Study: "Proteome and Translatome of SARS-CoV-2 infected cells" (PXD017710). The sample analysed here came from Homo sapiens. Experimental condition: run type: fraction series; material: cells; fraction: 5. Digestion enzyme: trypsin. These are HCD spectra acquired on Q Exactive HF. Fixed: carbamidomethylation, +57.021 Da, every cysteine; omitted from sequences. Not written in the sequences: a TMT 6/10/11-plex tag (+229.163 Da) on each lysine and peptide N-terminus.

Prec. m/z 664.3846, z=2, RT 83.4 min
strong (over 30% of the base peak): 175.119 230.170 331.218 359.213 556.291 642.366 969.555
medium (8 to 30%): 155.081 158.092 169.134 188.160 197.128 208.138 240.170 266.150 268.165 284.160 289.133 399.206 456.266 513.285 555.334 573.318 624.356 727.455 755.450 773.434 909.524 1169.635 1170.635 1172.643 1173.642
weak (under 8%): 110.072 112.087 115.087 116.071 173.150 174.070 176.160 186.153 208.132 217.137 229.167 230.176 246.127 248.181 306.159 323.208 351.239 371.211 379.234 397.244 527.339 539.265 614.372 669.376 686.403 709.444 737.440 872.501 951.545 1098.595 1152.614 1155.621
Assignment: EPVSLPGIMR
Est. probability: 0.99
Also possible: -
Elemental formula: C56[13C]4H103N14[15N]O16S
Theoretical neutral mass: 1326.7532 Da
Bond coverage: 8 of 9
Protein: LIM domain only protein 7 (LMO7, Q8WWI1)
Protein positions: 1497-1506
Measured neutral mass: 1326.755 Da
Residues whose order the peaks leave open: P6-G7
Peak identities: imm. R-NH3 (112.087), int PG (155.081), y1-NH3 (158.092), int PV-CO (169.134), y1 (175.119), int PV (197.128), cleaved tag (230.170), int PVS-H2O (266.150), int LPG (268.165), int PVS (284.160), y2-NH3 (289.133), y2 (306.159), a1 (331.218), b1 (359.213), int PVSL (397.244), int PGIM (399.206), b2 (456.266), a3 (527.339), b3 (555.334), y5-NH3 (556.291), y5 (573.318), a4 (614.372), b4-H2O (624.356), b4 (642.366), y6-NH3 (669.376), y6 (686.403), a5 (727.455), b5-H2O (737.440), b5 (755.450), y7 (773.434), y8 (872.501), b7 (909.524), y9-H2O (951.545), y9 (969.555)